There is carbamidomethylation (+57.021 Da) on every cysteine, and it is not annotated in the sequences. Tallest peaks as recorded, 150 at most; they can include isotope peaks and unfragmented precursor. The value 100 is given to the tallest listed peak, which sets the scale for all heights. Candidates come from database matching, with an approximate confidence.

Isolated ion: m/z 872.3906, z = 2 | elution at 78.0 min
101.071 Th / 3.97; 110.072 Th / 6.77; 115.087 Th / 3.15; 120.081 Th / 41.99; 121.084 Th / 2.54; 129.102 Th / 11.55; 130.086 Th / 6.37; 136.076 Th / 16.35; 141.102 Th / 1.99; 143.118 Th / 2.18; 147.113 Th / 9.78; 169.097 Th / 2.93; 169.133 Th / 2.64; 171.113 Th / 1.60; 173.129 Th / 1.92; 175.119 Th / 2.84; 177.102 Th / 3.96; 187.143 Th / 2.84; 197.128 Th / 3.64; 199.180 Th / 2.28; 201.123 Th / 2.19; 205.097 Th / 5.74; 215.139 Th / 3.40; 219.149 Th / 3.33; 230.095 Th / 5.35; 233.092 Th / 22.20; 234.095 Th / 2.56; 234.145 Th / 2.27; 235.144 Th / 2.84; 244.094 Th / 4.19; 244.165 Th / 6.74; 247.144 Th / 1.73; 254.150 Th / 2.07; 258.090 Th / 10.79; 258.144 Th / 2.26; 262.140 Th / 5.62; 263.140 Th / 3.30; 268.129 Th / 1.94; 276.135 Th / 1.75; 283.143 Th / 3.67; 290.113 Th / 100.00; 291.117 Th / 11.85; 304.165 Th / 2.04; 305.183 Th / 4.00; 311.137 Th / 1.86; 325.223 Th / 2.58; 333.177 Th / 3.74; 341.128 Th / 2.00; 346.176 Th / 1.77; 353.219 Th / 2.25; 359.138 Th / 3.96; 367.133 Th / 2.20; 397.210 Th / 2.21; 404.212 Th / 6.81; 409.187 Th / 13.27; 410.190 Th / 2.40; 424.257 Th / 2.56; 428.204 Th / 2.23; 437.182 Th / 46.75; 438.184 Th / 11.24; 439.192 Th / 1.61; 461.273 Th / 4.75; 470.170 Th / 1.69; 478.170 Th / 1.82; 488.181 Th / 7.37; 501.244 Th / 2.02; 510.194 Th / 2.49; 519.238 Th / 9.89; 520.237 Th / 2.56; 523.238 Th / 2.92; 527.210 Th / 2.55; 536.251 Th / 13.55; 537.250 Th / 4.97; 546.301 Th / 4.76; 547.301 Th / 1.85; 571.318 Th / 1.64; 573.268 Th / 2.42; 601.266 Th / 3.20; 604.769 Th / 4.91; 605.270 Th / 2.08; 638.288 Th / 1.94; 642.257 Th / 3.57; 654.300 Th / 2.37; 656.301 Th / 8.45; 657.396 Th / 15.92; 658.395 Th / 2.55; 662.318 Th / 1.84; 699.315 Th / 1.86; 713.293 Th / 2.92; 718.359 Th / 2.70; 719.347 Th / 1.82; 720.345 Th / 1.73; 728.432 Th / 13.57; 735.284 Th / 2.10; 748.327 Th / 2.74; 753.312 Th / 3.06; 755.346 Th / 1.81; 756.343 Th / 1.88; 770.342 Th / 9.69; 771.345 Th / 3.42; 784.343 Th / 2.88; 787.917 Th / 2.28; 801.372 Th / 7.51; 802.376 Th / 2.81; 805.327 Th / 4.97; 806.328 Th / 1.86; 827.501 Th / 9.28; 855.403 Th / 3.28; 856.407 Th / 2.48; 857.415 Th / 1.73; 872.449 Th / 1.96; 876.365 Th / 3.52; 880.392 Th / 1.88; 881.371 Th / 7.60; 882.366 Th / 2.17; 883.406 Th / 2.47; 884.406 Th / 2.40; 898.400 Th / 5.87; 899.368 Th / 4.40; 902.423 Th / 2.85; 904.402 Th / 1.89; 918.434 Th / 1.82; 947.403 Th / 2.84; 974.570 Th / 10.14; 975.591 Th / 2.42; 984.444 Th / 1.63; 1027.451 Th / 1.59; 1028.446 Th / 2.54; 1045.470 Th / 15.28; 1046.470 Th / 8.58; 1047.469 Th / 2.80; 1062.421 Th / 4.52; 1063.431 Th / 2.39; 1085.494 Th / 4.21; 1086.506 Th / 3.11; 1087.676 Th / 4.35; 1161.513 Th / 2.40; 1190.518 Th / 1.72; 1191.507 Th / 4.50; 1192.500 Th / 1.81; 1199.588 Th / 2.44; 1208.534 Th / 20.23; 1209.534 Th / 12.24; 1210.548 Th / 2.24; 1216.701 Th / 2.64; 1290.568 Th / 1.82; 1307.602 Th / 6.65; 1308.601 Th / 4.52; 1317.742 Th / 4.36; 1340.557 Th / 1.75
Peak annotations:
m/z 147.113: y1
m/z 262.140: y2
m/z 333.177: y3
m/z 404.212: y4
m/z 519.238: y5
m/z 656.301: y6
m/z 770.342: y7
m/z 898.400: y8
m/z 1045.470: y9
m/z 523.238: y9++
m/z 1208.534: y10
m/z 604.769: y10++
m/z 1307.602: y11
m/z 654.300: y11++
m/z 756.343: y13++
m/z 233.092: b2
m/z 290.113: b3
m/z 437.182: b4
m/z 536.251: b5
m/z 699.315: b6
m/z 129.102: y1-H2O
m/z 130.086: y1-NH3
m/z 638.288: y6-H2O
m/z 753.312: y7-NH3
m/z 880.392: y8-H2O
m/z 881.371: y8-NH3
m/z 1027.451: y9-H2O
m/z 1028.446: y9-NH3
m/z 1190.518: y10-H2O
m/z 1191.507: y10-NH3
m/z 1290.568: y11-NH3
m/z 205.097: a2
m/z 409.187: a4
m/z 219.149: internal FV-CO
m/z 235.144: internal VY-CO
m/z 247.144: internal FV
m/z 263.140: internal VY
m/z 276.135: internal FQ
m/z 283.143: internal YF-CO
m/z 304.165: internal GFV
m/z 311.137: internal YF
m/z 101.071: immonium Q
m/z 110.072: immonium H
m/z 120.081: immonium F
m/z 136.076: immonium Y
m/z 121.084: immonium F M+1
m/z 234.095: b2 M+1
m/z 291.117: b3 M+1
m/z 410.190: a4 M+1
m/z 438.184: b4 M+1
m/z 520.237: y5 M+1
m/z 537.250: b5 M+1
m/z 605.270: y10++ M+1
m/z 771.345: y7 M+1
m/z 1046.470: y9 M+1
m/z 1047.469: y9 M+2
m/z 1192.500: y10-NH3 M+1
m/z 1209.534: y10 M+1
m/z 1210.548: y10 M+2
m/z 1308.601: y11 M+1
Ranking:
- [+27.9949]-GFGFVYFQNHDAADK, 90%
Modifications: formylation on the N-terminus | Chemical formula: C81H106N20O24 | Calculated monoisotopic mass: 1742.7689 Da | Mass error: -1.3 ppm | Matched intensity: 64% | Bonds covered: 13 of 14 | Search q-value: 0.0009 | Species: Homo sapiens | Precursor neutral mass: 1742.767 Da

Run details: The sample was prepared from Homo sapiens. Recorded for this sample: strain: VCaP; material: prostate cancer cell line. Cleaved with trypsin. Data were collected with HCD fragmentation on Q Exactive Plus.